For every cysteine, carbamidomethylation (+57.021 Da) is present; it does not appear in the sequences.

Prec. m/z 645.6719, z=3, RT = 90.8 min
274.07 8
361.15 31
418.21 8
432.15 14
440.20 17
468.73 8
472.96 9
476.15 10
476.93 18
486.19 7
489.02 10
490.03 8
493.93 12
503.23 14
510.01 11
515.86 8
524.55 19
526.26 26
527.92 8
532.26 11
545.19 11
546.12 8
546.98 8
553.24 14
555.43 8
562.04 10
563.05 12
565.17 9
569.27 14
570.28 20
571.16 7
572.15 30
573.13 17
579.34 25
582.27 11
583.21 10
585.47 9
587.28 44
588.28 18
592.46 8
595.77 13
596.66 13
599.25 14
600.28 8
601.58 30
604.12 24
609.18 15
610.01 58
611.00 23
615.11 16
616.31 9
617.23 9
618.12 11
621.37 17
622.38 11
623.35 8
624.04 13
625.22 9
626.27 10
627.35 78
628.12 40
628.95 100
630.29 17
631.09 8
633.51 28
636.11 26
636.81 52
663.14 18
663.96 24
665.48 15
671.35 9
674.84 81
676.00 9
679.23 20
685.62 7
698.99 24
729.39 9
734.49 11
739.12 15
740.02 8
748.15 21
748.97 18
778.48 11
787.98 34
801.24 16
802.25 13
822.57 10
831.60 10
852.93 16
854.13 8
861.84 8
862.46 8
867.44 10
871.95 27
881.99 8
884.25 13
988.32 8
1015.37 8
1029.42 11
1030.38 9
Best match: no peptide assigned
Measured neutral mass: 1933.994 Da

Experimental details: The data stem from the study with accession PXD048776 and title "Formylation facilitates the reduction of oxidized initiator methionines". The sample is from Escherichia coli. Sample conditions: method: C18 nanoLC, Orbitrap Fusion Lumos, positive mode, DDA CID. The enzyme used for digestion was trypsin. The method of fragmentation was CID. Fragment masses are of low resolution, good to about 0.5 m/z.